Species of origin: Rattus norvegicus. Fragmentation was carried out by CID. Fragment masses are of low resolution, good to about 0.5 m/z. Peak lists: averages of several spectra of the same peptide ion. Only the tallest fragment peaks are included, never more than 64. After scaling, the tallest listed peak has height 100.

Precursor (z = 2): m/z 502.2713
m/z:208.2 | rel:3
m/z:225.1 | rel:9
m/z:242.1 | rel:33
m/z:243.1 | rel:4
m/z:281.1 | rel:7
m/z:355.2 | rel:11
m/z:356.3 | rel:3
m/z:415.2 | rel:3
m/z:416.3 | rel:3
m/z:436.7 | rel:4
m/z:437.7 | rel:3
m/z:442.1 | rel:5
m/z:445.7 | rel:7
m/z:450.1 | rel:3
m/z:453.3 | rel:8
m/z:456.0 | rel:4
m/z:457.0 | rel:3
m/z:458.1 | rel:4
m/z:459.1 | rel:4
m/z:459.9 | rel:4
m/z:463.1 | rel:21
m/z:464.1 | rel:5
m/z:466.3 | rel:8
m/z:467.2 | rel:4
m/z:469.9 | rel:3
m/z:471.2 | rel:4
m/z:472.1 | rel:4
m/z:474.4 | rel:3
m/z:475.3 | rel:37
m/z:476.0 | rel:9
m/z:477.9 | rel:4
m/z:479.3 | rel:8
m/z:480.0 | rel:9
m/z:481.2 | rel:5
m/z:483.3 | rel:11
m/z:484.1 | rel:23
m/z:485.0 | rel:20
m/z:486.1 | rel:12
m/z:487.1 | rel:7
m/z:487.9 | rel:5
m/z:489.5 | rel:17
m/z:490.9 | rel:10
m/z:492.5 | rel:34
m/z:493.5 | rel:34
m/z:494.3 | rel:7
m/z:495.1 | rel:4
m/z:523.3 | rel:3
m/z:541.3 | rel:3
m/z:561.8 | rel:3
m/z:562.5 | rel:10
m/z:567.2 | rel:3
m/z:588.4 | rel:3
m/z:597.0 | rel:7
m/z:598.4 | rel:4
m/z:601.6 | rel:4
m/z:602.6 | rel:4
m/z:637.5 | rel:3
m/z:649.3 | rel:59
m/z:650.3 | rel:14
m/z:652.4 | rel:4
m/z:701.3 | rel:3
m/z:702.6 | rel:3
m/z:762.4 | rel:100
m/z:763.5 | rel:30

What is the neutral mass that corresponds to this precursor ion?
1002.528 Da, where the mass equals 2 times (m/z − 1.00728).

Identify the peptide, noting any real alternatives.
LQISVC(cam)QR
ID confidence: very high, 99%

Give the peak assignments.
b2-NH3 = 225.1, b2 = 242.1, b3 = 355.2, b3 M+1 = 356.3, y3 = 463.1, y3 M+1 = 464.1, b5-H2O = 523.3, b5 = 541.3, y5 = 649.3, y5 M+1 = 650.3, b6 = 701.3, y6 = 762.4, y6 M+1 = 763.5